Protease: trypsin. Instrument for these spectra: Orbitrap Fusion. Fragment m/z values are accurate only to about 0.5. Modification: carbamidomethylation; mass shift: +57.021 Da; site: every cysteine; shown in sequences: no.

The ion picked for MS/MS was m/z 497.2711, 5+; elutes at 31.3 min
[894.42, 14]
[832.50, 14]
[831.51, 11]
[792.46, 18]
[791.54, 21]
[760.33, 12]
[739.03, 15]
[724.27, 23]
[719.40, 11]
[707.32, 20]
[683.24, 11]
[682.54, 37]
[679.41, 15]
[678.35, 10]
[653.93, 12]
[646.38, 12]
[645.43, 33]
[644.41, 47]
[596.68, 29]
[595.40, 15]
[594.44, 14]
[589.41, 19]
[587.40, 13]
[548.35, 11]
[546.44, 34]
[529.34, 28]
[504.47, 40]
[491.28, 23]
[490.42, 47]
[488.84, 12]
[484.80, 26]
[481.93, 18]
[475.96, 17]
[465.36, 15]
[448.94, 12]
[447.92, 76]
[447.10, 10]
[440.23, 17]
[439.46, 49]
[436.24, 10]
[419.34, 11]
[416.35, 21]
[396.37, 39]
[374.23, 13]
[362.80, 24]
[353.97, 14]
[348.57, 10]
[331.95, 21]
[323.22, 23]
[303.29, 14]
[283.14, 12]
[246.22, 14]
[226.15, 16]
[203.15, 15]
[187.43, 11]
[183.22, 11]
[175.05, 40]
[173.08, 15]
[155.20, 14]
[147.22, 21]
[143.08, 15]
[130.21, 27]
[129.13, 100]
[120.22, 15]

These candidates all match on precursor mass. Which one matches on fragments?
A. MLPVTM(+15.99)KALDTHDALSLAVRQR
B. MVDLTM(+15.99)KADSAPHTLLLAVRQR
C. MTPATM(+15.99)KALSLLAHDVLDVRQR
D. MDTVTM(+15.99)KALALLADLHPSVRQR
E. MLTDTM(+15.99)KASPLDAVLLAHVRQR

MDTVTM(+15.99)KALALLADLHPSVRQR, choice D. Matched fragment ions of the b and y series: 3 for A, 5 for B, 2 for C, 15 for D and 8 for E.

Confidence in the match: strong, 90%
Competing matches: M(+15.99)DTVTMKALALLADLHPSVRQR [very weak, 10%]
What each peak is (best match):
y1: 175.05
y2: 303.29
b4: 447.10
b8: 894.42
b8++: 447.92
b9++: 504.47